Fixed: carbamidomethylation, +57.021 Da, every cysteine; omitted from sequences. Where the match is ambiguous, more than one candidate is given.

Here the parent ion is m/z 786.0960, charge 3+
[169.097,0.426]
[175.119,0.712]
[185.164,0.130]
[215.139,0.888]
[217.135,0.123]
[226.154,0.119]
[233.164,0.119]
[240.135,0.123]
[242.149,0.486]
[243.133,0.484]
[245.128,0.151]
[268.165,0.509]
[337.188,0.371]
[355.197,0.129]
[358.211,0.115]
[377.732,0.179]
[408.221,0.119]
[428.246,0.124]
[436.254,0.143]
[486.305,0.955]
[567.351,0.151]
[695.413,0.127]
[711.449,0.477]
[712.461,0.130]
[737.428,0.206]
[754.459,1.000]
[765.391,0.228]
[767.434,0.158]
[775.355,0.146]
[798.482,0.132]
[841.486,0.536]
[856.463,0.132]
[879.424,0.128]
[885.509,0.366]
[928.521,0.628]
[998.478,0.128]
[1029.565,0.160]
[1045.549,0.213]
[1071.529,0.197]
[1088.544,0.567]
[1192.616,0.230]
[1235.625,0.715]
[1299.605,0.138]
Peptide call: ELAPAVSVLQLFCSSPK(carb)PTLR - 40%
Annotated peaks:
[169.097,0.426] "int. AP"
[175.119,0.712] "y1"
[185.164,0.130] "unknown"
[215.139,0.888] "a2"
[217.135,0.123] "unknown"
[226.154,0.119] "unknown"
[233.164,0.119] "unknown"
[240.135,0.123] "int. APA"
[242.149,0.486] "int. LQ"
[243.133,0.484] "b2"
[245.128,0.151] "unknown"
[268.165,0.509] "int. PAV"
[337.188,0.371] "unknown"
[355.197,0.129] "int. PAVS"
[358.211,0.115] "unknown"
[377.732,0.179] "y6^2"
[408.221,0.119] "unknown"
[428.246,0.124] "unknown"
[436.254,0.143] "unknown"
[486.305,0.955] "y4"
[567.351,0.151] "int. PAVSVL"
[695.413,0.127] "unknown"
[711.449,0.477] "unknown"
[712.461,0.130] "unknown"
[737.428,0.206] "y6-NH3"
[754.459,1.000] "y6"
[765.391,0.228] "unknown"
[767.434,0.158] "b8"
[775.355,0.146] "unknown"
[798.482,0.132] "unknown"
[841.486,0.536] "y7"
[856.463,0.132] "unknown"
[879.424,0.128] "unknown"
[885.509,0.366] "unknown"
[928.521,0.628] "y8"
[998.478,0.128] "unknown"
[1029.565,0.160] "unknown"
[1045.549,0.213] "unknown"
[1071.529,0.197] "y9-NH3"
[1088.544,0.567] "y9"
[1192.616,0.230] "unknown"
[1235.625,0.715] "y10"
[1299.605,0.138] "unknown"

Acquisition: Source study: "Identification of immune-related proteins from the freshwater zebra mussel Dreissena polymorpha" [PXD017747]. The sample originates from Dreissena polymorpha. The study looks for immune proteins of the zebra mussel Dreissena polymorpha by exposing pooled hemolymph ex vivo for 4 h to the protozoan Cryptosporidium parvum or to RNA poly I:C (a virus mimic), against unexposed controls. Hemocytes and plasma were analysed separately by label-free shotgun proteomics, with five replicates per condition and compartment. enzyme=trypsin. Instrument of acquisition: Q Exactive HF.